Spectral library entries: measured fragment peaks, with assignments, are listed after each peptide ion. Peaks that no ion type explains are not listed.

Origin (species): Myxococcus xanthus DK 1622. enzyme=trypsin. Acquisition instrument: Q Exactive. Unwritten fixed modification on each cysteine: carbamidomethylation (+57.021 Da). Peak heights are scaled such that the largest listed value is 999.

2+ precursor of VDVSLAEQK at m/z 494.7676
<pre>
72.082/999 V immonium;
84.045/56 E-H2O immonium;
84.081/46 K-NH3 immonium;
86.097/250 L/I immonium;
101.072/30 Q immonium;
102.055/65 E immonium;
129.102/105 y1-H2O;
130.086/27 y1-NH3;
147.113/62 y1;
183.113/88 internal SL-H2O;
187.108/172 a2;
201.087/23 internal AE;
201.123/136 internal SL;
215.103/237 b2;
257.160/40 y2-H2O;
258.145/68 y2-NH3;
272.159/29 internal SLA;
275.171/83 y2;
284.124/21 internal DVS-H2O;
302.134/22 internal DVS;
314.171/24 b3;
329.146/21 internal AEQ;
383.192/24 b4-H2O;
386.203/44 y3-H2O;
401.203/31 b4;
404.214/28 y3;
475.251/89 y4;
588.334/70 y5;
675.366/190 y6;
774.436/103 y7;
889.464/85 y8
</pre>
Estimated probability: 99%